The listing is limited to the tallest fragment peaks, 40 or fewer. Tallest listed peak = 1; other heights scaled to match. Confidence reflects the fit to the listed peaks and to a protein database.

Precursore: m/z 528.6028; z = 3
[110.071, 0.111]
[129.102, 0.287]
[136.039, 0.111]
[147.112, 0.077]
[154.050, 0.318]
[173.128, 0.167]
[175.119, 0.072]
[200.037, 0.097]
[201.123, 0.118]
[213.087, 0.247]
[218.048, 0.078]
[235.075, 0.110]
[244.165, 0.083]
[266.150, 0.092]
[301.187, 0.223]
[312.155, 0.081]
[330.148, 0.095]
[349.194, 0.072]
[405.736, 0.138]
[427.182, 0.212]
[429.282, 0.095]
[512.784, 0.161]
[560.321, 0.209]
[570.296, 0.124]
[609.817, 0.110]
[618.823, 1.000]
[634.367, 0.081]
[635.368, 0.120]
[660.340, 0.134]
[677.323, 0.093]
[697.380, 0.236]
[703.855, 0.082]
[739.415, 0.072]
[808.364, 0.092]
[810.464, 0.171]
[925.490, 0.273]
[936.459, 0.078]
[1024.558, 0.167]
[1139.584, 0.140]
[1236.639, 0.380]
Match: ISM[Oxidation]PDVDLHMKGPK
Match probability: 0.99
Chemical formula: C68H114N18O21S2
Precursor error: +1.2 ppm
Matched intensity: 78%
Source protein: Neuroblast differentiation-associated protein AHNAK (AHNAK, Q09666)
Residues: 946-959
Organism: Homo sapiens
Order taken from the database: I1-S2
Annotated peaks: 147.112 [y1] | 244.165 [y2] | 301.187 [y3] | 429.282 [y4] | 560.321 [y5] | 697.380 [y6] | 349.194 [y6²⁺] | 810.464 [y7] | 405.736 [y7²⁺] | 925.490 [y8] | 1024.558 [y9] | 512.784 [y9²⁺] | 1139.584 [y10] | 570.296 [y10²⁺] | 1236.639 [y11] | 618.823 [y11²⁺] | 201.123 [b2] | 129.102 [y1-H2O] | 609.817 [y11-H2O²⁺] | 330.148 [b3-H2O] | 173.128 [a2] | 213.087 [internal PD] | 235.075 [internal SM[Oxidation]] | 312.155 [internal PDV] | 427.182 [internal PDVD] | 677.323 [internal PDVDLH] | 110.071 [imm(H)]

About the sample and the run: The analysed material came from Homo sapiens. Sample details: material: right atrium biopsy; clinical group: mitral valve regurgitation; fraction: 11. Proteins were digested with trypsin. Mass spectrometer Q Exactive, fragmentation HCD.